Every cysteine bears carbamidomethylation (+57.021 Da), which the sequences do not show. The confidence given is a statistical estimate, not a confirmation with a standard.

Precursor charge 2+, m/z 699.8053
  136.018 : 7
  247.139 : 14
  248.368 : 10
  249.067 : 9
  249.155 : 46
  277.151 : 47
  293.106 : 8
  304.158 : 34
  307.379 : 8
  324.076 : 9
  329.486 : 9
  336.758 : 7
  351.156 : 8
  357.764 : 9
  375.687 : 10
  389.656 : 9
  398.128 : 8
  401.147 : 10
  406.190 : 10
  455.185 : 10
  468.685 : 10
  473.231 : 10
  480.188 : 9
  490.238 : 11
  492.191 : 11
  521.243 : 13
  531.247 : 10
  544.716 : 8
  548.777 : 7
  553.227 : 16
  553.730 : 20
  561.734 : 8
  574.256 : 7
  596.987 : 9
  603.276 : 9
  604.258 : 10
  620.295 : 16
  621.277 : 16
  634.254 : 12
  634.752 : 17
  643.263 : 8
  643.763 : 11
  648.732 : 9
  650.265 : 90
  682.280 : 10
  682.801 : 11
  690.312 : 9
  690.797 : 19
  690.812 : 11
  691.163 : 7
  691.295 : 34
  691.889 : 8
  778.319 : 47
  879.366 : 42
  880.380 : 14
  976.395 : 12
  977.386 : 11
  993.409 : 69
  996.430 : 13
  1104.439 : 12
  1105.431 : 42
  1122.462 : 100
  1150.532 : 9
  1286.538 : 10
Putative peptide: LYENTQCWER
Confidence in the match: near certain
Mods: only the fixed ones; Formula: C60H87N17O20S; Monoisotopic mass: 1397.6034 Da; Precursor error: -5.3 ppm; Share of listed intensity explained: 66%; Cleavages seen: 8 of 9; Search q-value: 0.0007; Species: Homo sapiens; Precursor neutral mass: 1397.596 Da; Termini: one end was not made by the enzyme; Order taken from the database: E9-R10
Ion assignments: 1122.462 = y8, 650.265 = y4, 993.409 = y7, 277.151 = b2, 778.319 = y5, 249.155 = a2, 879.366 = y6, 1105.431 = y8-NH3, 691.295 = precursor-NH3++, 304.158 = y2, 553.730 = y8-NH3++ iso1, 690.797 = precursor-H2O++, 634.752 = y9-NH3++, 621.277 = b5, 553.227 = y8-NH3++, 976.395 = y7-NH3, 1104.439 = y8-H2O, 634.254 = y9-H2O++, 643.763 = y9++ iso1, 490.238 = y3, 406.190 = b3, 604.258 = b5-NH3, 603.276 = b5-H2O, 643.263 = y9++, 561.734 = y8++

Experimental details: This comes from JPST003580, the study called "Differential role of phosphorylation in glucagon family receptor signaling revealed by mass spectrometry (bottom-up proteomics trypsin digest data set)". Derived from Homo sapiens. Experimental condition: strain: FreeStyle 293-F; material: cells; treatment: vehicle (DMSO); time: 10 min. Cleavage enzyme: trypsin.